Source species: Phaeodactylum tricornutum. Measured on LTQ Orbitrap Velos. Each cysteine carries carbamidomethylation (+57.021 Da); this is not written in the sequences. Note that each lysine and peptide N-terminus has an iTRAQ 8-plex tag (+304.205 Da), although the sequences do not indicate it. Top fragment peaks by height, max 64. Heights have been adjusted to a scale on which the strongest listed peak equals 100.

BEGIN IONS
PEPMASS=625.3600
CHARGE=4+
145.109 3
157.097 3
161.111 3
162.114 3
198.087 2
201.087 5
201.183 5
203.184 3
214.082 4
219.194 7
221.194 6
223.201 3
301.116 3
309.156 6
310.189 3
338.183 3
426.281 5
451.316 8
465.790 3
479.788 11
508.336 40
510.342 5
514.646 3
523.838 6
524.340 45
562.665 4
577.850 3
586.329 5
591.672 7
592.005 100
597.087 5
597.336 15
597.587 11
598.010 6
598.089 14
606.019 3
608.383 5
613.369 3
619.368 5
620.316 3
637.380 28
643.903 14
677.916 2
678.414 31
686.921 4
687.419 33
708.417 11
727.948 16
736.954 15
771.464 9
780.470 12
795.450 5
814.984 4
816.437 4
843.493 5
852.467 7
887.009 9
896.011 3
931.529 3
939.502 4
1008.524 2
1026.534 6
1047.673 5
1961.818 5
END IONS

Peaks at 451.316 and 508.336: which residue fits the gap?
The gap comes to 57.020. The residue that fits is glycine (G), residue mass 57.021.

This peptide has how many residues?
17 residues long.

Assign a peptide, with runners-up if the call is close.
{"KNPVPAASVSSGSAEGK": "very high, 99%"}

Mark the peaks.
451.316 (y1); 508.336 (y2); 637.380 (y3); 708.417 (y4); 795.450 (y5); 852.467 (y6); 939.502 (y7); 1026.534 (y8); 426.281 (b2^2+); 1047.673 (b4); 524.340 (b4^2+); 608.383 (b6^2+); 643.903 (b7^2+); 687.419 (b8^2+); 736.954 (b9^2+); 780.470 (b10^2+); 896.011 (b13^2+); 931.529 (b14^2+); 619.368 (y3-H2O); 310.189 (y3-H2O^2+); 1008.524 (y8-H2O); 678.414 (b8-H2O^2+); 727.948 (b9-H2O^2+); 771.464 (b10-H2O^2+); 814.984 (b11-H2O^2+); 843.493 (b12-H2O^2+); 887.009 (b13-H2O^2+); 201.087 (int. AE)

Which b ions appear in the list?
b2, b4, b6, b7, b8, b9, b10, b13 and b14.

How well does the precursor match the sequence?
By calculation the m/z is 625.3640, which means an error of -6.4 ppm.